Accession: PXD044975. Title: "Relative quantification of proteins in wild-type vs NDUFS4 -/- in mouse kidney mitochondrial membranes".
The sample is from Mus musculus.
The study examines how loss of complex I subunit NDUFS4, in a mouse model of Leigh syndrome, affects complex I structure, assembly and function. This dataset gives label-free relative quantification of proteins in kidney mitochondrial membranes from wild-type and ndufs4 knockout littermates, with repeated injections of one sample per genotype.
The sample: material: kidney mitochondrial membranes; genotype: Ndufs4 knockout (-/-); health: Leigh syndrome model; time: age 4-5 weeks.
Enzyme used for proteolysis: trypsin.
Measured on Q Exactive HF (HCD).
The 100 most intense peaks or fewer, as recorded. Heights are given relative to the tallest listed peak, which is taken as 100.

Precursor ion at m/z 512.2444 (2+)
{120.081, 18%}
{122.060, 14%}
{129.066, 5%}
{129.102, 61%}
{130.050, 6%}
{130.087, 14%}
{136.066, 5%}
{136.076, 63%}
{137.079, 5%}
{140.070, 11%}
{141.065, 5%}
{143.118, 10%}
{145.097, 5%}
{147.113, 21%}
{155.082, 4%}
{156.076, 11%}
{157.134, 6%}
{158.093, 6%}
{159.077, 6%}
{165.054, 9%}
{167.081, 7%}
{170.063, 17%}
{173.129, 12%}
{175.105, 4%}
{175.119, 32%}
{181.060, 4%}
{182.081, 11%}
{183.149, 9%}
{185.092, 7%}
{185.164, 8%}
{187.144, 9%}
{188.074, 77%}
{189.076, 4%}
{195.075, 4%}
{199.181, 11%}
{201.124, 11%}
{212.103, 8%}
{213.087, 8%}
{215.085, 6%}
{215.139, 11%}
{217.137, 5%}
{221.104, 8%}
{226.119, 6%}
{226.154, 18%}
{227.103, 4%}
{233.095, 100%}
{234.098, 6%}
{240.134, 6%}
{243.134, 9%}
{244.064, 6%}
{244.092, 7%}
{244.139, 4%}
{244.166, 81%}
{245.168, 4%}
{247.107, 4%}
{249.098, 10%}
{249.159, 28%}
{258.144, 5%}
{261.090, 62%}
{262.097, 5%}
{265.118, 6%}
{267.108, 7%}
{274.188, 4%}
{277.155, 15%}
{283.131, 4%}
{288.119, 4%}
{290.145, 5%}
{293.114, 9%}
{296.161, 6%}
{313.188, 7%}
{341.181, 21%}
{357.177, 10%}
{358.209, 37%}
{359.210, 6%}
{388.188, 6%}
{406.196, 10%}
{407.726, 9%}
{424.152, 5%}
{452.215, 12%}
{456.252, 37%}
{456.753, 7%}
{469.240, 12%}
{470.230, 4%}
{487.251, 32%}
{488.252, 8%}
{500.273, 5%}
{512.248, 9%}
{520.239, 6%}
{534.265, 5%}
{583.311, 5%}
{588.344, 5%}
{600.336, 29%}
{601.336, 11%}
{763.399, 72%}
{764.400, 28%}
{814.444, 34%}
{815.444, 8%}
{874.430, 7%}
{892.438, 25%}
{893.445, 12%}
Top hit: MEYLENPK
Assignment confidence: 99%
Other candidates: none
Precursor error: -0.0 ppm; Explained intensity: 60%; Backbone bonds with an ion: 7 of 7; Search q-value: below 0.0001; Termini: one end was not made by the enzyme; Order not shown by the fragments: none
Peak labels: y(1) +K at 147.113; y(2) +P at 244.166; y(3) +N at 358.209; y(4) +E at 487.251; y(5) +L at 600.336; y(6) +Y at 763.399; y(7) +E at 892.438; b(2) +ME at 261.090; b(3) +Y at 424.152; y(1)-H2O at 129.102; y(1)-NH3 at 130.087; y(2)-H2O at 226.154; y(3)-NH3 at 341.181; y(4)-H2O at 469.240; y(5)-NH3 at 583.311; y(7)-H2O at 874.430; a(2) at 233.095; prec²⁺ at 512.248; NP internal at 212.103; LE-CO internal at 215.139; LE internal at 243.134; EN internal at 244.092; YL-CO internal at 249.159; EY-CO internal at 265.118; YL internal at 277.155; EY internal at 293.114; LEN internal at 357.177; EYL-H2O internal at 388.188; EYL internal at 406.196; YLEN internal at 520.239; imm. Y at 136.076; imm. Y+i at 137.079; a(2)+i at 234.098; y(2)+i at 245.168; b(2)+i at 262.097; y(3)+i at 359.210; y(4)+i at 488.252; y(5)+i at 601.336; y(6)+i at 764.400; y(7)+i at 893.445